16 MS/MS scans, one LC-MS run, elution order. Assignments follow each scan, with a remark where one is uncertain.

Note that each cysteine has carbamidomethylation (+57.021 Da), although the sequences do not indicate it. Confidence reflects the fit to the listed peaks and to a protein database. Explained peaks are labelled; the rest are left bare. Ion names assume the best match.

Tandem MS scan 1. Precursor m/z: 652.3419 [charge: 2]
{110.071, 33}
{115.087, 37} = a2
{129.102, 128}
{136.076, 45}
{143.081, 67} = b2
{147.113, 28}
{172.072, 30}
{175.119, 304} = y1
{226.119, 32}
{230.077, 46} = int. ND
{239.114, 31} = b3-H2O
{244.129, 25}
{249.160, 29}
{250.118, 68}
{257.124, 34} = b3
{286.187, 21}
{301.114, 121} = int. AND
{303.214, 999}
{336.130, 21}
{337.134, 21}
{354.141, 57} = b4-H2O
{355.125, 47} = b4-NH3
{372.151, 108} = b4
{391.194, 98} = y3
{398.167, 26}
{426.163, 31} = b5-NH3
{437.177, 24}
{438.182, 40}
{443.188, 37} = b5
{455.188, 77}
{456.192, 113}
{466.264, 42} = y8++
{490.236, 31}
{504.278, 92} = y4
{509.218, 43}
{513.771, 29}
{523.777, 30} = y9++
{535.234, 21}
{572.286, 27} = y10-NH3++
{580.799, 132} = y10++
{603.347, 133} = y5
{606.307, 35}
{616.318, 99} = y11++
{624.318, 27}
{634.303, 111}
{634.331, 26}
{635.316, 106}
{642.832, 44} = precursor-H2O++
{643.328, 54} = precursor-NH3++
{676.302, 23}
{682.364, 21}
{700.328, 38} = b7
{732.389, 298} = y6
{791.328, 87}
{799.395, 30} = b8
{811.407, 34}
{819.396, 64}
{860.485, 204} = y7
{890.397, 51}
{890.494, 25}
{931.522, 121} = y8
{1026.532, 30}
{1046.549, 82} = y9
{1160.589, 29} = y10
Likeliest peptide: AANDAKEVISER with an M+1 precursor (90%)
Theoretical neutral mass: 1301.6575 Da

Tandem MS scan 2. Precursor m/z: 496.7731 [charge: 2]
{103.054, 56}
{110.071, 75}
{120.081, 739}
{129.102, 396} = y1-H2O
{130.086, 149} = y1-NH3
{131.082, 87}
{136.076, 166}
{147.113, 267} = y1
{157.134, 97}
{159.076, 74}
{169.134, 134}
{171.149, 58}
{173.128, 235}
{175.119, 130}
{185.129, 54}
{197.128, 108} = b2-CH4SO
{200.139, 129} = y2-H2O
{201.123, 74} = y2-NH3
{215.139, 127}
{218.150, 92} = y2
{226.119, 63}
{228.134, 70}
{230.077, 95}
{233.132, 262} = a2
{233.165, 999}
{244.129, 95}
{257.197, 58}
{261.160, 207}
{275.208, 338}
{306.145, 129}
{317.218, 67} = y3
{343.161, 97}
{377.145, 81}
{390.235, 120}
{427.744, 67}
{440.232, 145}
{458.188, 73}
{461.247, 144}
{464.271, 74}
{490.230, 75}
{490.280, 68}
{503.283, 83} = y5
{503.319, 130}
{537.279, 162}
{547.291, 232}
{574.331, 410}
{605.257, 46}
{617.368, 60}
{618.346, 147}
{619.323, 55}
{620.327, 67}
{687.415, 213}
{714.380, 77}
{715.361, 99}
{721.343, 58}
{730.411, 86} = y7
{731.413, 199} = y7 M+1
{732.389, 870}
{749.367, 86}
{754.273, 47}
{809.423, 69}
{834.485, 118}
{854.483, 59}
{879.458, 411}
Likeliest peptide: M[Oxidation]INIADVAK with an M+2 precursor (85%); or IFDVEKGGK (5%)
The evidence is split between these peptides.
Theoretical neutral mass: 989.5216 Da

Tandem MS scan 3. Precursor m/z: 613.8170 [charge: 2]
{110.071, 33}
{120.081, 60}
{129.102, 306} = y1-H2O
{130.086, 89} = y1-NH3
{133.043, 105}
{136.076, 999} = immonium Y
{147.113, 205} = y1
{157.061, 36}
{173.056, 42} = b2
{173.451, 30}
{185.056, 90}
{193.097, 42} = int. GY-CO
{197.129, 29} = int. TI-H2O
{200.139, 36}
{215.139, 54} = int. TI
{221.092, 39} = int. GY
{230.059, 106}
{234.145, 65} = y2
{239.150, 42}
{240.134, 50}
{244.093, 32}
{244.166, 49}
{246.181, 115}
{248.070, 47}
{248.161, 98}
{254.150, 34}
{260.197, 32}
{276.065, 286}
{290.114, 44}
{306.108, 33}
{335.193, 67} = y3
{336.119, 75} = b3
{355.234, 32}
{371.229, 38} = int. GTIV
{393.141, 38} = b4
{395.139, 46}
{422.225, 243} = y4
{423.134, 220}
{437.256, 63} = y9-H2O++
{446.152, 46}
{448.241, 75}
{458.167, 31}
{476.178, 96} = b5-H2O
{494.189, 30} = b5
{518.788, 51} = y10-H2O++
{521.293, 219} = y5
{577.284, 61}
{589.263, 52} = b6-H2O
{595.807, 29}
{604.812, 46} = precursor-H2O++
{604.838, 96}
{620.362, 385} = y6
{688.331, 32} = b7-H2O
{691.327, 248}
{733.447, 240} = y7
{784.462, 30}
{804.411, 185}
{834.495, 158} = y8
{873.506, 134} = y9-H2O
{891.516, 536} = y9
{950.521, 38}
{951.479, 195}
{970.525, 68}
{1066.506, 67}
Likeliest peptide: N[Deamidated]GYGTIVVSTSK (99%)
Theoretical neutral mass: 1225.6190 Da

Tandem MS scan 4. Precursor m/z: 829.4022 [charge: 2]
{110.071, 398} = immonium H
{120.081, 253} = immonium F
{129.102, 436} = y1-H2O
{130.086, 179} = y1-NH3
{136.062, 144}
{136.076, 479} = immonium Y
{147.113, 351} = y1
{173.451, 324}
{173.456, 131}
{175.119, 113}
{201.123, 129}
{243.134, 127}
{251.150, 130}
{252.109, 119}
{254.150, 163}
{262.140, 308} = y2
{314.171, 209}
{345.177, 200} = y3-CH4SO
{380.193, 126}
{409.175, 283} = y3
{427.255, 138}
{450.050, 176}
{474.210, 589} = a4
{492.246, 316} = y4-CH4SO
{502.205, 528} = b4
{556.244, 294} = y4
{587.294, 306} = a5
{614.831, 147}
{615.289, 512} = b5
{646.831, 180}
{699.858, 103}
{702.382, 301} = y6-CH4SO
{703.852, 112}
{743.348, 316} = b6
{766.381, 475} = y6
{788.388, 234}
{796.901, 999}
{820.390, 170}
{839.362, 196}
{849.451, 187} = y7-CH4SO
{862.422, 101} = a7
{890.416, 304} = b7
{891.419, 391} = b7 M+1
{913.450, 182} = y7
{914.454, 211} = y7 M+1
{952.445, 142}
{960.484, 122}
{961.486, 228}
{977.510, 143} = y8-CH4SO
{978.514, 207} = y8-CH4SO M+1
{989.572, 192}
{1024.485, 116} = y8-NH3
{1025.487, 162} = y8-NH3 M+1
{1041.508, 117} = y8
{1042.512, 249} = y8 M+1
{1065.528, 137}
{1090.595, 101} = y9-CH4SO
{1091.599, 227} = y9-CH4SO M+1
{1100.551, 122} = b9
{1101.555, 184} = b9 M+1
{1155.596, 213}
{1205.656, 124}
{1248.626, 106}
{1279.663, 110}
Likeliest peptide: YSNHIQFPIFM[Oxidation]DK with an M+2 precursor (99%)
Theoretical neutral mass: 1654.7814 Da

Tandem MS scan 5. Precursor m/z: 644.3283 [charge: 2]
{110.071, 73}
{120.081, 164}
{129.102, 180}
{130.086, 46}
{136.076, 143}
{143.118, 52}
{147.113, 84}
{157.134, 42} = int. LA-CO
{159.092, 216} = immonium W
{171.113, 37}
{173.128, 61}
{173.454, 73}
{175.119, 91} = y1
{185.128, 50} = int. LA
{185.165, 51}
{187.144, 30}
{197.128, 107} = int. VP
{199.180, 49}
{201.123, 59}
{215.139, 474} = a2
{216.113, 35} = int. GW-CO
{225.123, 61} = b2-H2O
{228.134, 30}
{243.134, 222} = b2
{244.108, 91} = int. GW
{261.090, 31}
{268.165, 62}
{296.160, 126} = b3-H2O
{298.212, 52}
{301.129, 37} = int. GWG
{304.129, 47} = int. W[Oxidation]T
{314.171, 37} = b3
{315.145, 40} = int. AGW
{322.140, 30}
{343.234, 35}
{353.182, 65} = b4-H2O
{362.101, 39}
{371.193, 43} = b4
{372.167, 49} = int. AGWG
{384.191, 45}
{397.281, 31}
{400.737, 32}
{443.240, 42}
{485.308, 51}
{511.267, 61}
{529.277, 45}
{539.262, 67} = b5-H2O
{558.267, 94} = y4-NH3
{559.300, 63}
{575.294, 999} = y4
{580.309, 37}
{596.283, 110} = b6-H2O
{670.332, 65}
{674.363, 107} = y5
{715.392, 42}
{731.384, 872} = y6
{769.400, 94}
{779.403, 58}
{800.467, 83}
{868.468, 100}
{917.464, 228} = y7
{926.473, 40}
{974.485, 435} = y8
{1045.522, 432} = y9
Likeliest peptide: ELAGWGVPW[Oxidation]TR (65%); or ELAGWGVP[Oxidation]WTR (5%)
Same sequence; the site is what is uncertain.

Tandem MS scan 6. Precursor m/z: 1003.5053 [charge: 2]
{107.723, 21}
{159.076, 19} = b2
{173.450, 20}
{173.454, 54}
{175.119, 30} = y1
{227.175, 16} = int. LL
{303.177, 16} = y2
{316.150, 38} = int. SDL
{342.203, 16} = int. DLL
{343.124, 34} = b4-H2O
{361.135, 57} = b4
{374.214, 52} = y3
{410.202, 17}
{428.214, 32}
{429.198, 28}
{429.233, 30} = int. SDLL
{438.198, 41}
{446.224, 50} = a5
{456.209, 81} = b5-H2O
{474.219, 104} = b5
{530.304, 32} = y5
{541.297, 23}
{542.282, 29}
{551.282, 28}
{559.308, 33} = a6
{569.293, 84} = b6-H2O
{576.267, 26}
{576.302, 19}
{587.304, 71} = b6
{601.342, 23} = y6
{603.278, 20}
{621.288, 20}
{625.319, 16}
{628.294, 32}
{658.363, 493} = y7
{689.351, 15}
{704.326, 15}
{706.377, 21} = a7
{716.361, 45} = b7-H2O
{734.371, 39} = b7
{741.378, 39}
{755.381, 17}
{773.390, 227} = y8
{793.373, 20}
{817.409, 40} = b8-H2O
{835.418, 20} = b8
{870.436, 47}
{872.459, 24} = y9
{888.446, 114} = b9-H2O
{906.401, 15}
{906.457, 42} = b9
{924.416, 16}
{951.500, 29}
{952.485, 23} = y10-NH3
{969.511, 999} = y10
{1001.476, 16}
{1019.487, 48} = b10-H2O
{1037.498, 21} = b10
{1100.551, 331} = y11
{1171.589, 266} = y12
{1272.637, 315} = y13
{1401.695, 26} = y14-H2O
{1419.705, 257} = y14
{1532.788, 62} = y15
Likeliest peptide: GTSDLLFTAMPVN[Deamidated]GAGVAQR (99%)
Theoretical neutral mass: 2004.9939 Da

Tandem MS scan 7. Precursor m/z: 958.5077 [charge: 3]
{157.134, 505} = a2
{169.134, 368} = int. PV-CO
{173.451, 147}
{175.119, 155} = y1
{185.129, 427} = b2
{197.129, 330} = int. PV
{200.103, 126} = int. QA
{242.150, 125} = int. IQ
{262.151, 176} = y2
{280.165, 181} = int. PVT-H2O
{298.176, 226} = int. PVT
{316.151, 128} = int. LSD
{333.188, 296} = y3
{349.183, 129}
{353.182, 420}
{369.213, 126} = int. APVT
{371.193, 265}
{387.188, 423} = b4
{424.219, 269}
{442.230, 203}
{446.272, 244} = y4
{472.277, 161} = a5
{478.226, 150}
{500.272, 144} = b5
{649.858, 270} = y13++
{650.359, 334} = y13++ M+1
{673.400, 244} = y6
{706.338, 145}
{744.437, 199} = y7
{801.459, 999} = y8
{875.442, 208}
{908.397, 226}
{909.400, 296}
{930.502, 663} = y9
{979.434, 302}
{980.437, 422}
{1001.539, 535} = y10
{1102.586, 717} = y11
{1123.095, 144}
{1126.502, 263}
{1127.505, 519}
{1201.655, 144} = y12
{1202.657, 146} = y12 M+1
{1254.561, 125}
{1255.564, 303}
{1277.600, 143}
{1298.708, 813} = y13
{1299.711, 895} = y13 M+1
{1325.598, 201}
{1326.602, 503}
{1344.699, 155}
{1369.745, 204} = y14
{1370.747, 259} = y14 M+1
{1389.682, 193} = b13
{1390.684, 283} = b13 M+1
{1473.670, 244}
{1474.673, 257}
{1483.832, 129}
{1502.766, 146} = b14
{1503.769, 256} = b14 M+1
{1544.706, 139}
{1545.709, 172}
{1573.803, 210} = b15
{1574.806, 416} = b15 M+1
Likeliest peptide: ALSDIQAGGYHYIIAPVTAEGANIIASR with an M+2 precursor (99%)
Theoretical neutral mass: 2870.4927 Da

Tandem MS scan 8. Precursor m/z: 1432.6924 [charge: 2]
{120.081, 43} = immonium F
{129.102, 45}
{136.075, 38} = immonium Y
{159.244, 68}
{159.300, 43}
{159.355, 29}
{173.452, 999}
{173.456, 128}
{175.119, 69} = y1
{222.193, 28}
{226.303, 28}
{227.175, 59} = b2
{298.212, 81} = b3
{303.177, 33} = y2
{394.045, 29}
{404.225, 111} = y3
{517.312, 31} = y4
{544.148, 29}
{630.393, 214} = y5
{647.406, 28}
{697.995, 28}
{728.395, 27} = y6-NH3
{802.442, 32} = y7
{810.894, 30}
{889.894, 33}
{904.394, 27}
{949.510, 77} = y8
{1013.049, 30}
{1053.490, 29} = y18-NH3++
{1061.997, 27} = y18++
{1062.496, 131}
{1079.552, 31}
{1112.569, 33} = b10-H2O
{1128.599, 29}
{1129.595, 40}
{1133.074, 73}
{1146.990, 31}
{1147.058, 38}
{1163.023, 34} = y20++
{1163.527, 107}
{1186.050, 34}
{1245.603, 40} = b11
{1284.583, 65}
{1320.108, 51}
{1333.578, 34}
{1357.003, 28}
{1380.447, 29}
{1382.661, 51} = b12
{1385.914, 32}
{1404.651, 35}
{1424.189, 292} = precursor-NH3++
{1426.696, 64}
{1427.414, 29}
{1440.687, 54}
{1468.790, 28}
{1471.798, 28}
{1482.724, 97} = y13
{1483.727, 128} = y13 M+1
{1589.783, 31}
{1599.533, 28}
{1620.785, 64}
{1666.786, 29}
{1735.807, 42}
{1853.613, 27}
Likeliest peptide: ILALESDW[Oxidation]SVDHGPYSEFGDLLTQR (70%)

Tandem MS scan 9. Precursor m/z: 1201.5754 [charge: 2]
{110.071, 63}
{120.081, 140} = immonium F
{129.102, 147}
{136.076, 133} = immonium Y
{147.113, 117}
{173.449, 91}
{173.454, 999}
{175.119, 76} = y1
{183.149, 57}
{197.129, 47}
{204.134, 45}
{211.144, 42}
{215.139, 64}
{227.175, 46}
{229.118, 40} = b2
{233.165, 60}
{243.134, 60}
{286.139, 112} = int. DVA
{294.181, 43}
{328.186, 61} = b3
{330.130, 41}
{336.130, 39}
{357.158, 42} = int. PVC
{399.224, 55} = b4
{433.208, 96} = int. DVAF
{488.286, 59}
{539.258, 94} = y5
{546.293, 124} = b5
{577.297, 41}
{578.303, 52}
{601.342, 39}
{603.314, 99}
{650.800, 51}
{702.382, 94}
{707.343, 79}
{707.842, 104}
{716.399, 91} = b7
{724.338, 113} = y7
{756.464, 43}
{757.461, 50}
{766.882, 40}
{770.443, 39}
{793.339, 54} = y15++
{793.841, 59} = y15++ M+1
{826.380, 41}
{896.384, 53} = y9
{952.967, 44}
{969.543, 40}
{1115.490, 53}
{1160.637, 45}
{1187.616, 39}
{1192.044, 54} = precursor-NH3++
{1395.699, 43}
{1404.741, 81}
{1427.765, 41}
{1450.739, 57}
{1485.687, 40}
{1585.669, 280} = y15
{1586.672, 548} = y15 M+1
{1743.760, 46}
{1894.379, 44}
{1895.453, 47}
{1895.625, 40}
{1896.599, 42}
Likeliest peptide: IDVAFLGVPVCDAFGN[Deamidated]ANGYSGR with an M+2 precursor (65%); or IDVAFLGVPVCDAFGNAN[Deamidated]GYSGR with an M+2 precursor (10%)

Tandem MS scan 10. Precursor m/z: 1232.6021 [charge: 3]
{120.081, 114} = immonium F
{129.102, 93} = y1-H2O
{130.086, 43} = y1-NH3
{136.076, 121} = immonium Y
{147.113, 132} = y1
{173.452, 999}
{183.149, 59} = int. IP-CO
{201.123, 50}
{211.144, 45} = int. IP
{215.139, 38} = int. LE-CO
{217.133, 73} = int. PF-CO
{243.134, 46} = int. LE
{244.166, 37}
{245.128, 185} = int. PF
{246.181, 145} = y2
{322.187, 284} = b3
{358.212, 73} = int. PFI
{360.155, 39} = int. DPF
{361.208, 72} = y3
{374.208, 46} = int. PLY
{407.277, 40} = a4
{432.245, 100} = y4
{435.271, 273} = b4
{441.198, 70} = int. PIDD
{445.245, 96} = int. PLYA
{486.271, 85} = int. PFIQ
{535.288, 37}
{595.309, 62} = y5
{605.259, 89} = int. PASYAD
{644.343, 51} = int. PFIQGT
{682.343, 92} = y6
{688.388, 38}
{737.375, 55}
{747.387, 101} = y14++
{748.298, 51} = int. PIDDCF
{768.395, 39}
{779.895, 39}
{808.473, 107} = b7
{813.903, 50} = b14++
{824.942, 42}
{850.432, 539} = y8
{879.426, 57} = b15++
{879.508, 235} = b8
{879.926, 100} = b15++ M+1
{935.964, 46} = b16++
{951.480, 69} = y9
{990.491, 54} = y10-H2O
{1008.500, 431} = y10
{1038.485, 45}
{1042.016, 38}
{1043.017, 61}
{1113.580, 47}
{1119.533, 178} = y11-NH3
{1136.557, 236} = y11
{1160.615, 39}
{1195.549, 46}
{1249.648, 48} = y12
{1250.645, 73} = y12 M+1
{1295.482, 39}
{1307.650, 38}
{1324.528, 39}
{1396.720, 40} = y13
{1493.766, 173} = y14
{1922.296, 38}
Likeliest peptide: ALHIPLYAPIDDCFMLESDPFIQGTPASYADVK with an M+1 precursor (99%)
Theoretical neutral mass: 3693.7735 Da

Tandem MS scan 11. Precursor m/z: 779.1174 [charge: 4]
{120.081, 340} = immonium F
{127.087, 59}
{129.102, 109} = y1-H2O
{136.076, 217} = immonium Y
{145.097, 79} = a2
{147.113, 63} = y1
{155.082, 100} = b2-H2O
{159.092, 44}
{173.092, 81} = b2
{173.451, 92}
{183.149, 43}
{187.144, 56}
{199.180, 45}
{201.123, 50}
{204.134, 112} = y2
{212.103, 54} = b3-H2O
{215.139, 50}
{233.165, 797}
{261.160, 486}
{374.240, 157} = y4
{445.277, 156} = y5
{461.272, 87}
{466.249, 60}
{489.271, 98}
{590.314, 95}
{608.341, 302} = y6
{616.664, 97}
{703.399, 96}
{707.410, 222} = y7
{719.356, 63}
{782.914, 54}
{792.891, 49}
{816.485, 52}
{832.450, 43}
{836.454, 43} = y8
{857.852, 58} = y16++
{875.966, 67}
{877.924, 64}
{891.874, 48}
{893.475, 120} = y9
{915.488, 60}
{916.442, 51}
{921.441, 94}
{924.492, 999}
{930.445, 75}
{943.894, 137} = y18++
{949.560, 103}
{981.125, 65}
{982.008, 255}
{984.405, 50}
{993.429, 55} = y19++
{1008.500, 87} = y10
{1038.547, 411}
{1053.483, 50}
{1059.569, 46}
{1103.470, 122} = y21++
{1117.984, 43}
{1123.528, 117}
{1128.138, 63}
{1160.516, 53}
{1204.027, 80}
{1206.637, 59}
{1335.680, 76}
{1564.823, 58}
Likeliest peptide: ATGPLGLGQLGYVTAFTSSMDDGEVYAGLGK, carrying a calcium ion in place of two protons (+37.947 Da) at an undetermined site (40%)

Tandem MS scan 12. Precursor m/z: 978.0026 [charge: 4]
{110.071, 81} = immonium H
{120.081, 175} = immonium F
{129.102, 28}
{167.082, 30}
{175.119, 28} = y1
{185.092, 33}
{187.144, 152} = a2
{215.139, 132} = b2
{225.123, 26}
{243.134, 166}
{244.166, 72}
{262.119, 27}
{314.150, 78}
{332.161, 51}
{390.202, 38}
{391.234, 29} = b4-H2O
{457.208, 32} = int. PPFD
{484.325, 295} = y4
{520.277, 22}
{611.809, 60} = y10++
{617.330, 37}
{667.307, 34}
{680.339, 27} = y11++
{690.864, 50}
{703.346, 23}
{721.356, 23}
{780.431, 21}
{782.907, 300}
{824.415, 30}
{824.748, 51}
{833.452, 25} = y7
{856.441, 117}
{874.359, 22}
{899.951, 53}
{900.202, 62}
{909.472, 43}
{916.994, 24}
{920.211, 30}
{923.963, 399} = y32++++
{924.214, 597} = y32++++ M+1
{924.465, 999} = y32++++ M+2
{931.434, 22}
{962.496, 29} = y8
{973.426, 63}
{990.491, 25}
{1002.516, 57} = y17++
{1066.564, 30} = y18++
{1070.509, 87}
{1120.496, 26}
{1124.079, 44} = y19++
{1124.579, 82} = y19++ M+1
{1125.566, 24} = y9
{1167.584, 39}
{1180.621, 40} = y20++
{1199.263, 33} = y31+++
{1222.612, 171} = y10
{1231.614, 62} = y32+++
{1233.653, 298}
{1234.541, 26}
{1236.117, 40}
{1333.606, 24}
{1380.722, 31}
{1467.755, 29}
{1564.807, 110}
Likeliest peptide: TLPPFDSNESVFNVIDKGDVLLFHPYESFDPVLR with an M+2 precursor (85%)
Theoretical neutral mass: 3905.9516 Da

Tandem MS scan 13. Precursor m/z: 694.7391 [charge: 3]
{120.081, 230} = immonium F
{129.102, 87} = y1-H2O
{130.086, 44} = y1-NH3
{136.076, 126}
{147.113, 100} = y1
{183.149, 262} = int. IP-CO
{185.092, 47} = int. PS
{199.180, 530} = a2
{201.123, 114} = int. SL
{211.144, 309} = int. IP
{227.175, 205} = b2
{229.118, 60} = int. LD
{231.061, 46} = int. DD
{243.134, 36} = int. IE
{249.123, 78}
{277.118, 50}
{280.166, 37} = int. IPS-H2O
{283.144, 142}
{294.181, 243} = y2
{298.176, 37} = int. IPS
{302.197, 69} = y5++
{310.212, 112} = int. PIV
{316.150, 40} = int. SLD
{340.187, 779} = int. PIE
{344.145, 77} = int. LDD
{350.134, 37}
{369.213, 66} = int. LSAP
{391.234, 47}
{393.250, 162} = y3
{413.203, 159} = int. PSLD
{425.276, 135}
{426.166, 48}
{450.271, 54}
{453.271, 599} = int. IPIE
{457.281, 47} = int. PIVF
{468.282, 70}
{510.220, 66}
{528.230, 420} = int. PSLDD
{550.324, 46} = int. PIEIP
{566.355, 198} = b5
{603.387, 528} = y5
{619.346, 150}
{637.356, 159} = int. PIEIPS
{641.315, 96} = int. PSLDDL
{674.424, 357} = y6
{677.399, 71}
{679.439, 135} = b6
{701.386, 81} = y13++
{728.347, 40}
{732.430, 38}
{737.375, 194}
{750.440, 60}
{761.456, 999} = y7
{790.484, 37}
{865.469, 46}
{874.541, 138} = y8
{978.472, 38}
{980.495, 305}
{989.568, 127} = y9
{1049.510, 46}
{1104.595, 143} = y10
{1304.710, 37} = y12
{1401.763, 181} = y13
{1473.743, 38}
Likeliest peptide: IIPIEIPSLDDLSAPIVFK with an M+2 precursor (98%)
Theoretical neutral mass: 2079.1867 Da

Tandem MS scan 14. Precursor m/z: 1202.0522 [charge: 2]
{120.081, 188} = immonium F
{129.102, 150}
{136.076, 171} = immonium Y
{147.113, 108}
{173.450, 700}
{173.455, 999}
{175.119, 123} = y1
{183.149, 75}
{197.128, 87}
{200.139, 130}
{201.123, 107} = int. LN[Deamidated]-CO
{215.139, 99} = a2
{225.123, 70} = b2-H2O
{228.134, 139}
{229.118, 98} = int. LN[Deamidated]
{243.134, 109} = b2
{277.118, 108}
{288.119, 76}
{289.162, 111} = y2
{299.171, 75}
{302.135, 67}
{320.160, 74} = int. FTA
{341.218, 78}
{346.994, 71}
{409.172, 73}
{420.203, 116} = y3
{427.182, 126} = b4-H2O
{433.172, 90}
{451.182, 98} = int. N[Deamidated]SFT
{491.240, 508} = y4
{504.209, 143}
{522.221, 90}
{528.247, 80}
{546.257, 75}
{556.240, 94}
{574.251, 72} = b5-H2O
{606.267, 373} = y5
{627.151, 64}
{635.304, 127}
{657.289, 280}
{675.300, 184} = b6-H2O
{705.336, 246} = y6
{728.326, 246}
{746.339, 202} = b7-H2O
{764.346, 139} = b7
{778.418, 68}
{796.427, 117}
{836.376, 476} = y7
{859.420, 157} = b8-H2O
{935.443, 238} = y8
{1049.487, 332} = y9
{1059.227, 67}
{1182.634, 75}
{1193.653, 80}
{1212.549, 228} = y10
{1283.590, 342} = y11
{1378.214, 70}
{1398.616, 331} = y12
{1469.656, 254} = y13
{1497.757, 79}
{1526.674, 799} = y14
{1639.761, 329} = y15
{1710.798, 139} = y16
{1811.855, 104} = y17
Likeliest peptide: ELN[Deamidated]SFTALGADAYNVMVDAMNR (90%)
Theoretical neutral mass: 2402.0882 Da

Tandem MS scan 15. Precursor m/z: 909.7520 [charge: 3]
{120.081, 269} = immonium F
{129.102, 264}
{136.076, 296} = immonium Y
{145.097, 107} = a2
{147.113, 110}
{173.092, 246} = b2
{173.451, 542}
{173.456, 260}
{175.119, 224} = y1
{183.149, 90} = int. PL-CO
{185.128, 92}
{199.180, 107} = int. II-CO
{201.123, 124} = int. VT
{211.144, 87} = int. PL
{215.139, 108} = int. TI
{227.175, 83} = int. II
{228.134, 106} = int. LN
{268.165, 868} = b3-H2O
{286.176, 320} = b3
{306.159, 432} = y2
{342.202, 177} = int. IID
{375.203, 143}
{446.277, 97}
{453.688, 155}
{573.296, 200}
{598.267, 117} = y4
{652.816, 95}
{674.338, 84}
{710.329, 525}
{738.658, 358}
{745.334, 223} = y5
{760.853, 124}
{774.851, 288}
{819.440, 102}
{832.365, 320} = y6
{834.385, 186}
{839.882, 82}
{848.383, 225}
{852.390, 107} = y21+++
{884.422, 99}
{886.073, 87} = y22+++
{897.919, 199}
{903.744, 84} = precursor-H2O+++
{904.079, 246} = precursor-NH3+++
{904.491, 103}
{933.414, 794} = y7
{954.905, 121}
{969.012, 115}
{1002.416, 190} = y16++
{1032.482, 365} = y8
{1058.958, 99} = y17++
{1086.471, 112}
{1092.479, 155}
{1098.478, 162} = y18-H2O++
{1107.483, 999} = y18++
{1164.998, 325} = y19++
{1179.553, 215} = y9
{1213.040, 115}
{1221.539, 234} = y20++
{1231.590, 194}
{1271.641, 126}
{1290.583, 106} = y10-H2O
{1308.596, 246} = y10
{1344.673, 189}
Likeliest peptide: ATIIDPLNSPLMDEFVTSFYEMR, carrying a calcium ion in place of two protons (+37.947 Da) at an undetermined site (90%)

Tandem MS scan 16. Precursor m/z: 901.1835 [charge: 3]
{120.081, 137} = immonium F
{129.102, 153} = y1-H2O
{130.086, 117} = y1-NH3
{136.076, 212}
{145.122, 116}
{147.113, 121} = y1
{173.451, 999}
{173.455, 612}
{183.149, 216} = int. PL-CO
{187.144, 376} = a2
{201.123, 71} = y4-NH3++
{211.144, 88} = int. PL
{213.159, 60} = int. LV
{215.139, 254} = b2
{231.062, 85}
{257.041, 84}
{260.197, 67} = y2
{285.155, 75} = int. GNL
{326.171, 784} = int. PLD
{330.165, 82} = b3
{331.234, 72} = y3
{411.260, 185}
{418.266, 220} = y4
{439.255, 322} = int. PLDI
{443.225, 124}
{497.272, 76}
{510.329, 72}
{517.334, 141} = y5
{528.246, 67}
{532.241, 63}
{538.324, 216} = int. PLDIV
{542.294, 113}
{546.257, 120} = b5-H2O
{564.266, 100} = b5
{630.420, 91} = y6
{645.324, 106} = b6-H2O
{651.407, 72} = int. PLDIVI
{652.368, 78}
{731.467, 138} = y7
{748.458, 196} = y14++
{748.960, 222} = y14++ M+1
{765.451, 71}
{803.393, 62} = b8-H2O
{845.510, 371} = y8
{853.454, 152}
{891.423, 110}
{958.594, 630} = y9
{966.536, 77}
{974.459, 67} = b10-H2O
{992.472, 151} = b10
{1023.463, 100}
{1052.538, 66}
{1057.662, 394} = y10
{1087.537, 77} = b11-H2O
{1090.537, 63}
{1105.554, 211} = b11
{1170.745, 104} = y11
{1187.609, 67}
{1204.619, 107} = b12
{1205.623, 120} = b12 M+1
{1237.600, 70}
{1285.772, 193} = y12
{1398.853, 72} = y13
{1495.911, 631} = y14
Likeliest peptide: TIDSFVSAGNLVPLDIVINTIVSAIK with an M+2 precursor (99%)
Theoretical neutral mass: 2698.5157 Da

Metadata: Organisms in this study: Sulfurospirillum multivorans and Sulfurospirillum cavolei NBRC 109482. Sample details: material: cells; extract: crude extract, short SDS gel cleanup. enzyme=trypsin. Mass spectrometer Orbitrap Fusion, fragmentation HCD.